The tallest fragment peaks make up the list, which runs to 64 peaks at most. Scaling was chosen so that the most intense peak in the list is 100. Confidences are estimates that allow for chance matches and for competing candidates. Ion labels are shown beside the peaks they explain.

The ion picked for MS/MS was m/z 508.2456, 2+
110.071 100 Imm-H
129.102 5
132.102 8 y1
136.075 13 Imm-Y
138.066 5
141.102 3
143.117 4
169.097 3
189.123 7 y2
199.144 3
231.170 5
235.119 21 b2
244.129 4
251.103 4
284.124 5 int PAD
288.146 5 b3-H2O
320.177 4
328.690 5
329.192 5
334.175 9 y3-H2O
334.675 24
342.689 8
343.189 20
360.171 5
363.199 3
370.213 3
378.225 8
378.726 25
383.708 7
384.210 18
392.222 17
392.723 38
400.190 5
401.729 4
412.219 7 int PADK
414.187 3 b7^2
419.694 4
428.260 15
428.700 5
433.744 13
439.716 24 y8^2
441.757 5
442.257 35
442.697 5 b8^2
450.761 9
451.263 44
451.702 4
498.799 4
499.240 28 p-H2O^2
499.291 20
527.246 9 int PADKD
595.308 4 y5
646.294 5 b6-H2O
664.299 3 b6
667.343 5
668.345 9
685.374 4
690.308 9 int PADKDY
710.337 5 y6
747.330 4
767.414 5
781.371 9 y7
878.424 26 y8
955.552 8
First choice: HPADKDYGL, probability 0.99
Elemental formula: C45H66N12O15; Calculated monoisotopic mass: 1014.4771 Da; Matched intensity: 42%; Cleavages seen: 7 of 8; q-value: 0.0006; Protein match: Protein phosphatase inhibitor 2 (PPP1R2, P41236); Species: Homo sapiens; Stretches of unproven order: K5-D6

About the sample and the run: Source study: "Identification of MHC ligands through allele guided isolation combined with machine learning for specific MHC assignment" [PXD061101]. The specimen is from Homo sapiens. Sample conditions: strain: LP-1; material: cell line MHC class I immunopeptides; extract: sequential acetonitrile elution (mix). The samples were not digested with a protease. Setup: Q Exactive, HCD.